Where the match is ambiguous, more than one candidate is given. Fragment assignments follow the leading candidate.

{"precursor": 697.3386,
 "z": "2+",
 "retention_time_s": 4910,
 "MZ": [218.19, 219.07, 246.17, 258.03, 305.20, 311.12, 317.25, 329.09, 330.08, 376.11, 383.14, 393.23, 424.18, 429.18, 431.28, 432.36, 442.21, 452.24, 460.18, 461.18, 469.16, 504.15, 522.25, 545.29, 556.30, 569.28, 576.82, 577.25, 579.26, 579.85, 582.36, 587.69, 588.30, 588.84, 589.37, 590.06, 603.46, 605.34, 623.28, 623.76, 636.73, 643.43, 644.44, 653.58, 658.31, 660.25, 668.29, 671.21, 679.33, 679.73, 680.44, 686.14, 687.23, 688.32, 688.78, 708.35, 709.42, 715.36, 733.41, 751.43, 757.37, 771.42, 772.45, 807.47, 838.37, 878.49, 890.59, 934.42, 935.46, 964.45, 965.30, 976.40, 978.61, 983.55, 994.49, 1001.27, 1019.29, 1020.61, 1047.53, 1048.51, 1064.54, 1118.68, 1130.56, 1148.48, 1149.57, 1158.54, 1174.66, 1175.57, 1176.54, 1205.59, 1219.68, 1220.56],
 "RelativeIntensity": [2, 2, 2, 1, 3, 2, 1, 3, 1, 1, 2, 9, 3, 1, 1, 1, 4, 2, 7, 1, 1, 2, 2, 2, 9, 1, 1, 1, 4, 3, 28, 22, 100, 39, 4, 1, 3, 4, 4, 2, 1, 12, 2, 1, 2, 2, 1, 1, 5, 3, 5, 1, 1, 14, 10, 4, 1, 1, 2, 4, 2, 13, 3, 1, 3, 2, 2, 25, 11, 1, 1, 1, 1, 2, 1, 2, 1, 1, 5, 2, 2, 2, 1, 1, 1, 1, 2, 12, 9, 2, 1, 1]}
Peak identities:
329.09: b4-H2O+
393.23: y3+
442.21: b5-H2O+
460.18: b5+
461.18: b5+ M+1
556.30: y4+
603.46: y10++
605.34: b6-H2O+
623.28: b6+
643.43: y5+
644.44: y5+ M+1
688.32: parent-H2O++
751.43: b7+
771.42: y6+
772.45: y6+ M+1
838.37: b8+
934.42: y7+
935.46: y7+ M+1
1047.53: y8+
1048.51: y8+ M+1
Hits:
  STSALYQSYFAR	99%
Chemical formula: C63H92N16O20; Calculated mass: 1392.6674 Da; Precursor mass error: -3.4 ppm; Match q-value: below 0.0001; Protein: Receptor ligand binding region domain-containing protein (AB1Y20_022496, A0AB34JJQ2); Species: Prymnesium parvum; Observed mass: 1392.663 Da; Residues whose order the peaks leave open: S1-T2, S3-A4, F10-R12

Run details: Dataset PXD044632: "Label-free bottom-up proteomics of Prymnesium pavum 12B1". Taxon: Prymnesium parvum. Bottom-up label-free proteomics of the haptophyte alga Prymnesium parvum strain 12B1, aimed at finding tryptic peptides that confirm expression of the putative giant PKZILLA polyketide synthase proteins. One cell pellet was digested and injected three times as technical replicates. Recorded for this sample: strain: 12B1; material: lyophilized cell pellet; extract: tryptic peptides (urea/SDS lysate). The protein sample was treated with trypsin for digestion. Data were collected with CID fragmentation on Orbitrap Fusion. Low-resolution MS/MS; allow 0.5 m/z on fragment masses.